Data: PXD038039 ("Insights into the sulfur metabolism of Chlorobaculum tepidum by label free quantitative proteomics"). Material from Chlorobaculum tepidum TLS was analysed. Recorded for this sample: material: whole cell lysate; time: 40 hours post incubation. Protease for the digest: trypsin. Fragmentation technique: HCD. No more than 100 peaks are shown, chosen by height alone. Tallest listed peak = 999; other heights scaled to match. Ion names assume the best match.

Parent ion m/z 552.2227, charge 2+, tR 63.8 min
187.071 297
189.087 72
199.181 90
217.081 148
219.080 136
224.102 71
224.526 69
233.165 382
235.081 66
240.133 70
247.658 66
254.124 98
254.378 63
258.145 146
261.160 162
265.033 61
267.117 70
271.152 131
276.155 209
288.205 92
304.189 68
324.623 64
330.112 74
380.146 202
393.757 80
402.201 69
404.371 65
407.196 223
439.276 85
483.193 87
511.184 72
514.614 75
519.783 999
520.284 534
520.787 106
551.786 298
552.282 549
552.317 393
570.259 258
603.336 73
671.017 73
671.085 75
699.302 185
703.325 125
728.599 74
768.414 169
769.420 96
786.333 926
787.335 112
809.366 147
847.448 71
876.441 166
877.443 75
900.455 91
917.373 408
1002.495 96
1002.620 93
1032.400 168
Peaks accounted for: y2 +EK at 276.155; y3 +M at 407.196; y4 +Y at 570.259; y5 +E at 699.302; y6 +S at 786.333; y7 +M at 917.373; y8 +D at 1032.400; b2 +AD at 187.071; y2-H2O at 258.145; int. SEY at 380.146; int. MSEY at 511.184; y6+i at 787.335
ID: ADMSEYMEK (confidence 99%)
PTMs: none
Elemental formula: C45H70N10O18S2
Explained intensity: 32%
Protein match: ATP-dependent Clp protease, ATP-binding subunit ClpC (clpC, Q8KFX9)
Residues: 594-602
Protein's organism: Chlorobaculum tepidum
Observed mass: 1102.431 Da
Residues whose order the peaks leave open: E8-K9